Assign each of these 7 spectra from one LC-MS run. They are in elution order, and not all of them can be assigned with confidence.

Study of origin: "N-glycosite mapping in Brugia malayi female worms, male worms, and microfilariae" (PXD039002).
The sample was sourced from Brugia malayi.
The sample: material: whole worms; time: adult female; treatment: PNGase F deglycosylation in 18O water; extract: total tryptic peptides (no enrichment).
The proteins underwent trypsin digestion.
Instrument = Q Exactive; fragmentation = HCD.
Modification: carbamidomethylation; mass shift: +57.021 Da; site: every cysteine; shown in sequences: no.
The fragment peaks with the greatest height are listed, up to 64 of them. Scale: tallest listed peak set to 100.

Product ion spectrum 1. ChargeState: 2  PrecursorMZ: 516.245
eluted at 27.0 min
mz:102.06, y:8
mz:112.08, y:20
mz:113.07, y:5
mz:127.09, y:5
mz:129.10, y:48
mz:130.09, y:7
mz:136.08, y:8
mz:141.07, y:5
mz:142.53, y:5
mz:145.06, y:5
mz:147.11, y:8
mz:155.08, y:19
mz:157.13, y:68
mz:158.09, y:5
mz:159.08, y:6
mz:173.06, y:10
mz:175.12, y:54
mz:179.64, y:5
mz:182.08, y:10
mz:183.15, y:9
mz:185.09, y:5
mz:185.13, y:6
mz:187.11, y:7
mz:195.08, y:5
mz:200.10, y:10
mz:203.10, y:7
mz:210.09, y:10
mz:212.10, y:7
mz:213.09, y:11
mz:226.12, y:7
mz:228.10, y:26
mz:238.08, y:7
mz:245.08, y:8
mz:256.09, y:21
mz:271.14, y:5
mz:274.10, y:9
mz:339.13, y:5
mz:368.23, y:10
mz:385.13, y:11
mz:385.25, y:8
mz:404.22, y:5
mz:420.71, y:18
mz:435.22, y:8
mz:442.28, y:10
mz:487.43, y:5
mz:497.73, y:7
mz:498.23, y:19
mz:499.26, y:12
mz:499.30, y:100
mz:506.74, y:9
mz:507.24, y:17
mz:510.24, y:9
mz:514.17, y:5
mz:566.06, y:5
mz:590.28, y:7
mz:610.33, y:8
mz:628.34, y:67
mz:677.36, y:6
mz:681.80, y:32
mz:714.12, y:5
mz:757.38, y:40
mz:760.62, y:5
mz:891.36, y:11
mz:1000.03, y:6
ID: DGTEEGGPIR with an M+1 precursor
Est. probability: 0.99
Also possible: n/a
Neutral mass: 1030.475 Da (M+1 peak)
Residues the ladder does not order: D1-G2, P8-I9
What each peak is: 102.06: Imm-E, 127.09: int. GP-CO, 141.07: int. GT-H2O, 145.06: a2, 155.08: int. GP, 158.09: y1-NH3, 159.08: int. GT, 173.06: b2, 175.12: y1, 212.10: int. GGP, 256.09: b3-H2O, 274.10: b3, 368.23: y3-NH3, 385.13: b4-H2O, 385.25: y3, 420.71: y8-H2O 2+, 442.28: y4, 499.30: y5, 506.74: parent-H2O 2+, 507.24: parent-H2O 2+ isotope, 514.17: b5-H2O, 610.33: y6-H2O, 628.34: y6, 757.38: y7

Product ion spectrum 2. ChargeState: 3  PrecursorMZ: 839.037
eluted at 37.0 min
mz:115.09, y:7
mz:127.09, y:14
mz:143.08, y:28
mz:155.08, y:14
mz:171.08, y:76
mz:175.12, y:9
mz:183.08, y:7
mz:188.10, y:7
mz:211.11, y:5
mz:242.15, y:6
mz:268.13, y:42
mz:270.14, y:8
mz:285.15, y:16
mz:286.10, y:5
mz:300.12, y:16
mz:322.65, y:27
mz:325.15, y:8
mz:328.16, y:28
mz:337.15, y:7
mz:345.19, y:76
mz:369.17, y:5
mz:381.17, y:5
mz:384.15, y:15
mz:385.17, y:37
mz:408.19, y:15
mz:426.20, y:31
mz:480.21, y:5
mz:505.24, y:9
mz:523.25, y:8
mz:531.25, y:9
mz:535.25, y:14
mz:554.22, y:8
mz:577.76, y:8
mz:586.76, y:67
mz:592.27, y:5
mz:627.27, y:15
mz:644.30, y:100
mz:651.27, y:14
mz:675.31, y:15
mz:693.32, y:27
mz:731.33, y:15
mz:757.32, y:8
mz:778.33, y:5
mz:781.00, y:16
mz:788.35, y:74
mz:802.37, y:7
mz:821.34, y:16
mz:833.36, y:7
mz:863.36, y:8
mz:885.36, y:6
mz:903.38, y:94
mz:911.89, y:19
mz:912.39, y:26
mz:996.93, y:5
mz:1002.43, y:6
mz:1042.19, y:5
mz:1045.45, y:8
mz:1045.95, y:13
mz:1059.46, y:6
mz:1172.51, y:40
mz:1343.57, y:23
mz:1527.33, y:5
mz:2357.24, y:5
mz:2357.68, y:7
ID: TGPP[+15.9949]GPP[+15.9949]GPP[+15.9949]GPDGNP[+15.9949]GVDGSP[+15.9949]GEP[+15.9949]GR
Est. probability: 0.65
Also possible: n/a
Neutral mass: 2514.089 Da
What each peak is: 127.09: int. GP-CO, 143.08: int. P[+15.9949]G-CO, 155.08: int. GP, 171.08: int. P[+15.9949]G, 175.12: y1, 211.11: int. PP[+15.9949], 268.13: int. GPP[+15.9949], 270.14: int. P[+15.9949]GV, 300.12: int. P[+15.9949]GE, 322.65: y6 2+, 325.15: int. GPP[+15.9949]G, 328.16: y3-NH3, 345.19: y3, 369.17: b4, 381.17: int. P[+15.9949]GPP[+15.9949], 384.15: int. PDGN, 385.17: int. P[+15.9949]GVD, 408.19: b5-H2O, 426.20: b5, 480.21: int. PP[+15.9949]GPD, 505.24: b6-H2O, 523.25: b6, 531.25: y5, 535.25: int. PP[+15.9949]GPP[+15.9949]G, 554.22: int. P[+15.9949]GPDGN, 577.76: y12-H2O 2+, 586.76: y12 2+, 627.27: y6-NH3, 644.30: y6, 675.31: b8-H2O, 693.32: b8, 731.33: y7, 778.33: y16 2+, 788.35: y8, 833.36: parent-NH3 3+, 863.36: y18 2+, 885.36: y9-H2O, 903.38: y9, 911.89: y19 2+, 912.39: y19 2+ isotope, 996.93: y21 2+, 1002.43: y10, 1045.45: y22 2+, 1045.95: y22 2+ isotope, 1059.46: y11, 1172.51: b13, 1343.57: b15

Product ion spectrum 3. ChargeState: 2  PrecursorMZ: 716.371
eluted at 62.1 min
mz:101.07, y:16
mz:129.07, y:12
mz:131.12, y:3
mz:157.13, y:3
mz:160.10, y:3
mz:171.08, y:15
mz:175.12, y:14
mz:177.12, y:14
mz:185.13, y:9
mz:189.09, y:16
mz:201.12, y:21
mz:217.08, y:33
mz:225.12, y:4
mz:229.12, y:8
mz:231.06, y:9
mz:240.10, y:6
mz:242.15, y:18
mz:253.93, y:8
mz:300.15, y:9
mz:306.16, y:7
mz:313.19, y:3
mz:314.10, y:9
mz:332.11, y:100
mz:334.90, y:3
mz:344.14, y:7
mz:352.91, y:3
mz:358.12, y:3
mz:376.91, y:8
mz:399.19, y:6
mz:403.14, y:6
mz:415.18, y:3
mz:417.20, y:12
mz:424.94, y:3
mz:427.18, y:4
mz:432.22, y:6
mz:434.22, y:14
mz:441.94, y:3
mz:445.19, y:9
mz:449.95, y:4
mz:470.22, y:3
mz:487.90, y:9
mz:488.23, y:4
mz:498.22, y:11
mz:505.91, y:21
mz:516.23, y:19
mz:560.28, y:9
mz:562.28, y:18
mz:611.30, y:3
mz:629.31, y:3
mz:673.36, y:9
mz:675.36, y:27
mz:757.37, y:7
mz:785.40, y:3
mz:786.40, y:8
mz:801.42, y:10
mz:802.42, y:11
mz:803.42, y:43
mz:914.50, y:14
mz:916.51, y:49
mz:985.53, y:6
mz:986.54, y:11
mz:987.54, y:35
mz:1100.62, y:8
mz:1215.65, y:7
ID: TDDLALQLQQER with an M+2 precursor
Est. probability: 0.99
Also possible: n/a
Neutral mass: 1430.727 Da (M+2 peak)
Residues the ladder does not order: T1-D2, Q10-E11
What each peak is: 101.07: Imm-Q, 175.12: y1, 189.09: a2, 217.08: b2, 300.15: int. DLA, 313.19: int. ALQ, 314.10: b3-H2O, 332.11: b3, 344.14: int. DDL, 415.18: int. DDLA, 417.20: a4, 427.18: b4-H2O, 432.22: y3, 445.19: b4, 488.23: a5, 498.22: b5-H2O, 516.23: b5, 560.28: y4, 611.30: b6-H2O, 629.31: b6, 673.36: y5, 757.37: b7, 801.42: y6, 802.42: y6 isotope, 803.42: y6 2nd isotope, 914.50: y7, 985.53: y8, 986.54: y8 isotope, 987.54: y8 2nd isotope

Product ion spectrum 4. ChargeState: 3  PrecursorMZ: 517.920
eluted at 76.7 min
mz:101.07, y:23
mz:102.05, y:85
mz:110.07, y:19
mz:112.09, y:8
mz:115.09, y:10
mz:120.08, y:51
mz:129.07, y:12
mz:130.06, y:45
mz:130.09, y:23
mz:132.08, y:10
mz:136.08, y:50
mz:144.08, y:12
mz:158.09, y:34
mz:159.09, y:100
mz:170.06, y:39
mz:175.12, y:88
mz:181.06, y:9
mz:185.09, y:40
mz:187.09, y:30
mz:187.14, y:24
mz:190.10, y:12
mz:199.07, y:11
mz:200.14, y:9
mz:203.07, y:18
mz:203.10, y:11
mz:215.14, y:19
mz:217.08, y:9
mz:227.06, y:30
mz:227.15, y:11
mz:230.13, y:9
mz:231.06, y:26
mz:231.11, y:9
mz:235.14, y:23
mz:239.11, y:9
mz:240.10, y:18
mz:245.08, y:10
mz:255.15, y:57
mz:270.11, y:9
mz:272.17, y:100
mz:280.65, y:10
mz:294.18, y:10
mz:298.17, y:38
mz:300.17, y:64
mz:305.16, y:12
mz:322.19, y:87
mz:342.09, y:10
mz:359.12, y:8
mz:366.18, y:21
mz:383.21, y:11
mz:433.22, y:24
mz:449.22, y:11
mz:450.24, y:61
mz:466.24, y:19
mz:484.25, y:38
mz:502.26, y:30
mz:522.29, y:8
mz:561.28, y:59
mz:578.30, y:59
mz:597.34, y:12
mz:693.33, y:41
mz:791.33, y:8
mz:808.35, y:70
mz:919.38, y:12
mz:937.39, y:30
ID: WLTTIEDDQQFR
Est. probability: 0.99
Also possible: n/a
Neutral mass: 1550.738 Da
Residues the ladder does not order: W1-L2
What each peak is: 101.07: Imm-Q, 102.05: Imm-E, 112.09: Imm-R-NH3, 120.08: Imm-F, 158.09: y1-NH3, 159.09: Imm-W, 175.12: y1, 185.09: int. TT-H2O, 187.14: int. LT-CO, 203.07: int. DD-CO, 203.10: int. TT, 215.14: int. LT, 217.08: int. ED-CO, 227.06: int. ED-H2O, 231.06: int. DD, 245.08: int. ED, 272.17: a2, 300.17: b2, 305.16: y2-NH3, 322.19: y2, 359.12: int. DDQ, 383.21: b3-H2O, 433.22: y3-NH3, 450.24: y3, 484.25: b4-H2O, 502.26: b4, 561.28: y4-NH3, 578.30: y4, 597.34: b5-H2O, 693.33: y5, 791.33: y6-NH3, 808.35: y6, 919.38: y7-H2O, 937.39: y7

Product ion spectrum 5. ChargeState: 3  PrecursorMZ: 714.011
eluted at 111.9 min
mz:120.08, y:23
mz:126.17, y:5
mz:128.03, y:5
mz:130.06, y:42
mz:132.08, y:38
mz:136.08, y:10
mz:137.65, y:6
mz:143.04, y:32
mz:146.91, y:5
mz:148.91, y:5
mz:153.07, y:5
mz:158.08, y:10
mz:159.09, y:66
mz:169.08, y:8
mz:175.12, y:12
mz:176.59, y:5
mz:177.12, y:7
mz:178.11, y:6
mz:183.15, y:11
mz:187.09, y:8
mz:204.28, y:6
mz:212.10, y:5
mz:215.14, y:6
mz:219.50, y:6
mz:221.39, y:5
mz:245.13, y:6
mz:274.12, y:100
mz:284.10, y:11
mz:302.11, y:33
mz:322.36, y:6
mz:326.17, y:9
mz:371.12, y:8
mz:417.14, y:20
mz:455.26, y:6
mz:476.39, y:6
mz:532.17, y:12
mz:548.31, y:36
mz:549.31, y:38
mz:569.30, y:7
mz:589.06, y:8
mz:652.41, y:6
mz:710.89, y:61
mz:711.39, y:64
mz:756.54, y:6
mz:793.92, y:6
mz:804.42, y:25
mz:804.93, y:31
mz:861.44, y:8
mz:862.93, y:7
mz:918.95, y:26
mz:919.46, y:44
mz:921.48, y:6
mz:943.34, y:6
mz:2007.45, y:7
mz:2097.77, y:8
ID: DWDDWPLDWPRPGEVVR with an M+2 precursor
Est. probability: 0.90
Also possible: n/a
Neutral mass: 2139.011 Da (M+2 peak)
Residues the ladder does not order: D1-W2, P6-D8, P10-V16
What each peak is: 159.09: Imm-W, 175.12: y1, 274.12: a2, 284.10: b2-H2O, 302.11: b2, 326.17: int. PLD, 417.14: b3, 455.26: y8 2+, 532.17: b4, 548.31: y9 2+, 710.89: y12 2+, 711.39: y12 2+ isotope, 861.44: y14 2+, 918.95: y15 2+, 919.46: y15 2+ isotope

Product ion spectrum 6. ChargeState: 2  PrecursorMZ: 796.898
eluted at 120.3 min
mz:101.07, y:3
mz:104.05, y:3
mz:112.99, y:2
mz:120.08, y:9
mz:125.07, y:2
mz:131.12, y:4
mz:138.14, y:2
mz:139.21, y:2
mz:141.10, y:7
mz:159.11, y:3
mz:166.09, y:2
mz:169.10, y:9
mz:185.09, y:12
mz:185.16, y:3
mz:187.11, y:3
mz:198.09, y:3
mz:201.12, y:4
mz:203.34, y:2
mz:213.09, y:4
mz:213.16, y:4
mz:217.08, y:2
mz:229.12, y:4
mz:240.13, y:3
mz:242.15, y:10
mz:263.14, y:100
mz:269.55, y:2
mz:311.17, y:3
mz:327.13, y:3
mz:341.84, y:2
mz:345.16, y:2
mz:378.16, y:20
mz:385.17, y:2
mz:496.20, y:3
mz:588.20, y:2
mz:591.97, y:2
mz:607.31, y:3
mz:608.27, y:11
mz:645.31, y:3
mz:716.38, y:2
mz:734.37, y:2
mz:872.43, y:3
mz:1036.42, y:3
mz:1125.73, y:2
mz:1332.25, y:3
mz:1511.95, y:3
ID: LQSESVEVIVMDPF
Est. probability: 0.90
Also possible: n/a
Neutral mass: 1591.781 Da
Residues the ladder does not order: L1-Q2, S3-V8, V10-M11
What each peak is: 101.07: Imm-Q, 104.05: Imm-M, 120.08: Imm-F, 159.11: int. SV-CO, 166.09: y1, 169.10: int. SV-H2O, 185.09: int. DP-CO, 185.16: int. VI-CO, 187.11: int. SV, 201.12: int. VE-CO, 213.09: int. DP, 213.16: int. VI, 217.08: int. SE, 229.12: int. VE, 242.15: b2, 263.14: y2, 311.17: b3-H2O, 378.16: y3, 608.27: y5, 872.43: b8

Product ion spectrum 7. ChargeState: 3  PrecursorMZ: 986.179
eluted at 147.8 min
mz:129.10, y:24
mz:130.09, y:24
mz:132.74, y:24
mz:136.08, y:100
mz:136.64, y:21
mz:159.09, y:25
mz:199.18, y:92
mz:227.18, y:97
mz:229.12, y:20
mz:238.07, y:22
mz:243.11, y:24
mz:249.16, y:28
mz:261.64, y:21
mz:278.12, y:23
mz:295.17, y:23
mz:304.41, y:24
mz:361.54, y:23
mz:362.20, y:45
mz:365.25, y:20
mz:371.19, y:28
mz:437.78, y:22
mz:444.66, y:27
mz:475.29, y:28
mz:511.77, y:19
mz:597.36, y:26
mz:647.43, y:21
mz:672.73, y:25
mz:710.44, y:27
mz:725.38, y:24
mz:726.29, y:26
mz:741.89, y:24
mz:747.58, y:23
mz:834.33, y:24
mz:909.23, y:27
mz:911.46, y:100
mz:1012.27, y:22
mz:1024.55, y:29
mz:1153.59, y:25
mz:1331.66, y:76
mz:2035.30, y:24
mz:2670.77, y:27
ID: IIIEQLNNETIN[+0.9840]QVGSYIWSYLNTK with an M+2 precursor
Est. probability: 0.35
Also possible: IIIEQLNN[+0.9840]ETINQVGSYIWSYLNTK with an M+2 precursor, probability 0.25; IIIEQLN[+0.9840]NETINQVGSYIWSYLNTK with an M+2 precursor, probability 0.20; IIIEQLNNETINQ[+0.9840]VGSYIWSYLNTK with an M+2 precursor, probability 0.10
Neutral mass: 2955.515 Da (M+2 peak)
What each peak is (top candidate): 129.10: y1-H2O, 130.09: y1-NH3, 136.08: Imm-Y, 159.09: Imm-W, 199.18: a2, 227.18: b2, 229.12: int. IN[+0.9840], 362.20: y3, 371.19: int. IEQ, 475.29: y4, 597.36: b5, 710.44: b6, 725.38: y6, 911.46: y7, 1024.55: y8, 1331.66: y11